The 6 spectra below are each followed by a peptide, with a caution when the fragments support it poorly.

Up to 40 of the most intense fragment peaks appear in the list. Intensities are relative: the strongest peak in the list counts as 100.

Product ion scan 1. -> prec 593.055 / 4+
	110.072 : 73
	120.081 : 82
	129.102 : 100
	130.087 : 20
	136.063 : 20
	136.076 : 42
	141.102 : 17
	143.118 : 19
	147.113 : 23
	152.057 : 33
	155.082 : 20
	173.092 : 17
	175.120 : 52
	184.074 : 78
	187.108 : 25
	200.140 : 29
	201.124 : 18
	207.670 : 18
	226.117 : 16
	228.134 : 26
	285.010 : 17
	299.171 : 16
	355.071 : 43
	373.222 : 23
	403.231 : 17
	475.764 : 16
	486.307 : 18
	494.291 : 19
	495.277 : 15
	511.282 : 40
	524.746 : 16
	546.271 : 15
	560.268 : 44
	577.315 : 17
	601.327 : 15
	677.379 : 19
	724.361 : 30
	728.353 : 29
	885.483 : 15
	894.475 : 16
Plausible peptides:
* S(+79.97)RSKGPGGGLAAIATAGLGTYAANK: low
* SRS(+79.97)KGPGGGLAAIATAGLGTYAANK: very low
The site of the modification is ambiguous.
Identified fragments for the leading candidate:
129.102	y1-H2O
130.087	y1-NH3
136.076	imm. Y
147.113	y1
228.134	internal GGL
299.171	internal GGLA
403.231	y4
475.764	b11-H3PO4(2+)
511.282	b12-H3PO4(2+)
524.746	b11(2+)
560.268	b12(2+)
724.361	y7
894.475	y9

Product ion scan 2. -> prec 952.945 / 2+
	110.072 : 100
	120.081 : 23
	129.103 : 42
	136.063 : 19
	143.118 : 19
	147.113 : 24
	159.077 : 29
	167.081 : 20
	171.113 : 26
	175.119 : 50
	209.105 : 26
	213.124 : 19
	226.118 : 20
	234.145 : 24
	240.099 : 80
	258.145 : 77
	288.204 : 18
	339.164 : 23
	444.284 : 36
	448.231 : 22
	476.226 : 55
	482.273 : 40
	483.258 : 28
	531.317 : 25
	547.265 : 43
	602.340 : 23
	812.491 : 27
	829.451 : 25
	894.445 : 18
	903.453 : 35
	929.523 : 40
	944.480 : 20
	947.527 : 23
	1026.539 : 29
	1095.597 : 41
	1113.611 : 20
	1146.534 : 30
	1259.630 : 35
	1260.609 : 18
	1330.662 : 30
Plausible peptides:
* SAVVGS(+79.97)LPS(+79.97)PPASLPTHK: low
* SAVVGS(+79.97)LPSPPAS(+79.97)LPTHK: very low
* SAVVGSLPS(+79.97)PPAS(+79.97)LPTHK: very low
The site of the modification is ambiguous.
Identified fragments for the leading candidate:
110.072	imm. H
129.103	y1-H2O
147.113	y1
159.077	b2
258.145	b3
482.273	y4
483.258	b6-H3PO4
929.523	y9-H2O
947.527	y9
1113.611	y11-H3PO4

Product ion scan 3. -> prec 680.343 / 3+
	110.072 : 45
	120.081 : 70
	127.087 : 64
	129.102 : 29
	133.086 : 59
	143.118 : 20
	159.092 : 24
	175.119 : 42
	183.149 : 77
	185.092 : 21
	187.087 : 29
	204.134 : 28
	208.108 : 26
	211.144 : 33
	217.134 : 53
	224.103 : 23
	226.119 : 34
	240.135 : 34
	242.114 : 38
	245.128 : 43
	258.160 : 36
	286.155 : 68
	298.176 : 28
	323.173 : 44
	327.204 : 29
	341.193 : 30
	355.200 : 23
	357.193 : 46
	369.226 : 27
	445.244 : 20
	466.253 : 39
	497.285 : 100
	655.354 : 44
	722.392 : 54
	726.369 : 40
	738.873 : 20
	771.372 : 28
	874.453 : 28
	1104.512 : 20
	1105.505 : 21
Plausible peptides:
* VWAVSAPPQLTS(+79.97)PQPGPAR: medium
* VWAVSAPPQLT(+79.97)SPQPGPAR: very low
The site of the modification is ambiguous.
Identified fragments for the leading candidate:
159.092	imm. W
175.119	y1
226.119	internal GPA
258.160	a2
286.155	b2
323.173	internal PPQ
355.200	internal VSAP
357.193	b3
497.285	y5
722.392	y7

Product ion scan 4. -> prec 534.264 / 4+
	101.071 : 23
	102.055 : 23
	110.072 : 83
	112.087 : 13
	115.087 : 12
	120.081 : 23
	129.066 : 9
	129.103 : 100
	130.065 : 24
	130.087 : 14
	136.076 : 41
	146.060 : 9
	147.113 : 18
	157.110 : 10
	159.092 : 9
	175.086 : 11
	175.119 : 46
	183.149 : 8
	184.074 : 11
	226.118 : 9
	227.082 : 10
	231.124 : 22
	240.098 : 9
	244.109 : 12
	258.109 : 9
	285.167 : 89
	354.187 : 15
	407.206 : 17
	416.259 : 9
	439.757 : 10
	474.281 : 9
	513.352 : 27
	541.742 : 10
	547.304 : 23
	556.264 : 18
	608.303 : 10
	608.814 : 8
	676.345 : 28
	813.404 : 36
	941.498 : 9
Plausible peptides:
* RQSWSQEQYKHEMQLR: fairly high
Identified fragments:
101.071	imm. Q
102.055	imm. E
110.072	imm. H
112.087	imm. R-NH3
136.076	imm. Y
157.110	y1-H2O
159.092	imm. W
175.119	y1
240.098	internal QE-H2O
258.109	internal QE
285.167	b2
354.187	b3-H2O
407.206	y6(2+)
416.259	y3
547.304	y4
608.303	y9-NH3(2+)
676.345	y5
813.404	y6
941.498	y7

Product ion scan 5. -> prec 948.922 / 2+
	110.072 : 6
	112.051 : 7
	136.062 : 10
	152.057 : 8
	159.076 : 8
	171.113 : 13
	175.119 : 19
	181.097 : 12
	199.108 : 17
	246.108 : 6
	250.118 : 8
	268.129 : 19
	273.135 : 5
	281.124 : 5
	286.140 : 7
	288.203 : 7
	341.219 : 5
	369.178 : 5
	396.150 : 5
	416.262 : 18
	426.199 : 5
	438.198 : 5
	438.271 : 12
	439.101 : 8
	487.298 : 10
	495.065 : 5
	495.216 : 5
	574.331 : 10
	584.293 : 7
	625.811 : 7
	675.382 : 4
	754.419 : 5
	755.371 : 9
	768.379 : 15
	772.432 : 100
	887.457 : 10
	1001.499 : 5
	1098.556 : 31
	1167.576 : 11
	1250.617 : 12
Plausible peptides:
* TGSPTSTS(+79.97)PNDPTSAGAIR: fairly high
Identified fragments:
159.076	b2
171.113	internal PT-CO
175.119	y1
181.097	internal PT-H2O
199.108	internal PT
246.108	b3
268.129	internal SPT-H2O
286.140	internal SPT
288.203	y2
416.262	y4
426.199	b5-H2O
487.298	y5
574.331	y6
584.293	y12-H3PO4(2+)
675.382	y7
754.419	y8-H2O
772.432	y8
887.457	y9
1001.499	y10
1098.556	y11
1167.576	y12-H3PO4

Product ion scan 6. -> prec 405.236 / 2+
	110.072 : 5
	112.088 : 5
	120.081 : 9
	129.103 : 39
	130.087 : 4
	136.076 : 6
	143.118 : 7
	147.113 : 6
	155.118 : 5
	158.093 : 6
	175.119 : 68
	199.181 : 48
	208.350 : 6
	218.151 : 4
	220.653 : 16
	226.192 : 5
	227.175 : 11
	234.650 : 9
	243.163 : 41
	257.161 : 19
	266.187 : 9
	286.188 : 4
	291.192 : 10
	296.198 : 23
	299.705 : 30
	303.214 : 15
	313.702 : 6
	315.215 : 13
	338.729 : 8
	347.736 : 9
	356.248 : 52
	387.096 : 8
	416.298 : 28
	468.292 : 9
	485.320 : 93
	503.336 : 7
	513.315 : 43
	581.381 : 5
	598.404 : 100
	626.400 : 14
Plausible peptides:
* KQPHATK: medium
Identified fragments:
110.072	imm. H
129.103	y1-H2O
130.087	y1-NH3
147.113	y1
257.161	b2

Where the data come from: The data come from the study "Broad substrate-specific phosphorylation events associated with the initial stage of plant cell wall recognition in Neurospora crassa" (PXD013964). The sample analysed here came from Neurospora crassa. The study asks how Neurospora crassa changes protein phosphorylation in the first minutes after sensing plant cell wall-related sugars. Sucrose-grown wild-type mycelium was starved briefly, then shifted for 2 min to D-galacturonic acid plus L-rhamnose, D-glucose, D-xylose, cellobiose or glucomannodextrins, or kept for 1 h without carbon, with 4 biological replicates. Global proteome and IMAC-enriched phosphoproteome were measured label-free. The proteins had been digested by trypsin. MS/MS acquired on Q Exactive.